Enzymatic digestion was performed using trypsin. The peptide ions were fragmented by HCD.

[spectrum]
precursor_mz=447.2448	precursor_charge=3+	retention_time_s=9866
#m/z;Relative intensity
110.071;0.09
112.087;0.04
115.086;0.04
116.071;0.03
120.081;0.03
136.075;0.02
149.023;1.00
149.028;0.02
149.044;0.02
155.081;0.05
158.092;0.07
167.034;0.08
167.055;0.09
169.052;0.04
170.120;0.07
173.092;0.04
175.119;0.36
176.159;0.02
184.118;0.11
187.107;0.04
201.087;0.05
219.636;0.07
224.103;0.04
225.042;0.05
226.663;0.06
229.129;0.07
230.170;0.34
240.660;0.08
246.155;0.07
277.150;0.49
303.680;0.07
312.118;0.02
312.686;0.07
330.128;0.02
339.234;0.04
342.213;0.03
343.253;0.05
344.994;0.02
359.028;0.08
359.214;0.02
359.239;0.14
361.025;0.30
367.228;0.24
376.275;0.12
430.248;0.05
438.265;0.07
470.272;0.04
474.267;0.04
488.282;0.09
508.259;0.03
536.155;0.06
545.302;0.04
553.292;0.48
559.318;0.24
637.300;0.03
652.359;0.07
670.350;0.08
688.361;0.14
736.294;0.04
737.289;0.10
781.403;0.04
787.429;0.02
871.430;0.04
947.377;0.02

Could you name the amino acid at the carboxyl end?
Arginine (R).

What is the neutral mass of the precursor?
Subtract 1.00728 from the m/z and multiply the result by 3: 1338.713 Da.

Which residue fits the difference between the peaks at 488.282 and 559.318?
With a residue mass of 71.037, alanine (A) matches the gap of 71.036.

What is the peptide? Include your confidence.
[TMT6plex]-HADVEAELAR (prob. 0.99)

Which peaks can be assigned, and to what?
y1 at 175.119, y2 at 246.155, y3 at 359.239, y4 at 488.282, y5 at 559.318, y6 at 688.361, y7 at 787.429, b1 at 367.228, b1++ at 184.118, b2 at 438.265, b2++ at 219.636, b3 at 553.292, b3++ at 277.150, b4 at 652.359, b5 at 781.403, y1-NH3 at 158.092, y2-NH3 at 229.129, y3-NH3 at 342.213, y4-H2O at 470.272, y6-H2O at 670.350, a1 at 339.234, int(EA-CO) at 173.092, int(EA) at 201.087, int(EAE-H2O) at 312.118, int(EAE) at 330.128, imm. H at 110.071, imm. R-NH3 at 112.087, cleaved tag at 230.170